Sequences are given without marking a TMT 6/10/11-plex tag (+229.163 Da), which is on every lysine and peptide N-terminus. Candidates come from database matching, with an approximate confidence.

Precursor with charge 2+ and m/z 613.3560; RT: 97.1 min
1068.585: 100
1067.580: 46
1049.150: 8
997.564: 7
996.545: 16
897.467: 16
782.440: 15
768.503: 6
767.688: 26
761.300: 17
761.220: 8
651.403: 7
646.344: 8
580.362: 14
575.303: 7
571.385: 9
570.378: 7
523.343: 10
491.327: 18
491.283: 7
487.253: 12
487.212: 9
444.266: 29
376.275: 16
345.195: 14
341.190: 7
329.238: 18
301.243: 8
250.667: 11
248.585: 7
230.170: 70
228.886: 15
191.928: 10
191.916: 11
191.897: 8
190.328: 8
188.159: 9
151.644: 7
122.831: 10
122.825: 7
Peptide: VDMAGFK
Certainty: very high
Molecular formula: C50[13C]8H94N10[15N]2O14S
Calculated monoisotopic mass: 1224.6942 Da
Precursor mass error: +2.6 ppm
Explained peaks: intact tag = 230.170, a1+ = 301.243, b1+ = 329.238, y1+ = 376.275, b2+ = 444.266, y2+ = 523.343, b3+ = 575.303, y3+ = 580.362, b4+ = 646.344, y4+ = 651.403, y5+ = 782.440, y6+ = 897.467

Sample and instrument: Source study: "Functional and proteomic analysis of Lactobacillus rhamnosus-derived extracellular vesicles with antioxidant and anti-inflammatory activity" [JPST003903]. The sample is from Lacticaseibacillus rhamnosus. The study compares the proteomes of naturally secreted extracellular vesicles (EVs) and artificially generated cell-derived vesicles (CDVs) from a water kefir isolate of Lactobacillus rhamnosus. The vesicle types were also compared in antioxidant and anti-inflammatory cell assays. Six samples were TMT 6-plex labelled and pooled into one LC-MS/MS run. Sample details: strain: BS-Pro-8 (KCTC 15876BP); material: bacterial vesicles (extracellular vesicles and cell-derived vesicles, pooled); method: TMT 6-plex, nano-LC C18, Orbitrap Exploris 480; tmt channels: extracellular vesicles and cell-derived vesicles. Digested with trypsin. The fragments were produced by HCD.